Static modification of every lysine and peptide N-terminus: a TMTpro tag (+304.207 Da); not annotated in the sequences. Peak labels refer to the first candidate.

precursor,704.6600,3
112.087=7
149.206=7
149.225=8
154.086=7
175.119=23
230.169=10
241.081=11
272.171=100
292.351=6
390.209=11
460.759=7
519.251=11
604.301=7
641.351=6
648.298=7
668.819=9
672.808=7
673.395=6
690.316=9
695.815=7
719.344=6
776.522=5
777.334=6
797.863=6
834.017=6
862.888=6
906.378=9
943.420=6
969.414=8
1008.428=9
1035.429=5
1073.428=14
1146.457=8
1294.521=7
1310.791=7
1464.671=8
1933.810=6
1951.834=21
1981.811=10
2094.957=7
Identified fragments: y1 = 175.119, y3 = 390.209, y4 = 519.251, y5 = 648.298, y6 = 777.334, y7 = 906.378, y8 = 1035.429, b10 = 1464.671, b14 2+ = 969.414, y9-H2O = 1146.457, b4-NH3 = 673.395, R-NH3 immonium = 112.087
Candidates, best first:
1. RAGTEEEEEEEEQSR	99%
Modified residues: only the fixed ones | Precursor mass error: +0.3 ppm | Bond coverage: 7 of 14 | Source protein: Proteasome assembly chaperone 1 (Psmg1, Q9JK23) | Location: 15-29 | Termini: one end was not made by the enzyme

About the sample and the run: Derived from Mus musculus. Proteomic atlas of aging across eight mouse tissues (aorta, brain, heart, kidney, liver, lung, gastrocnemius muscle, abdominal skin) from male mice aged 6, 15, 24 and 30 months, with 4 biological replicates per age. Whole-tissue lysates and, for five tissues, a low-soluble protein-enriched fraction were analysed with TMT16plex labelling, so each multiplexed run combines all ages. Recorded for this sample: strain: C57BL/6J; genotype: wild type; mixed in run: ages 6, 15, 24 and 30 months. Digest: trypsin. The mass spectrometer was Orbitrap Fusion Lumos.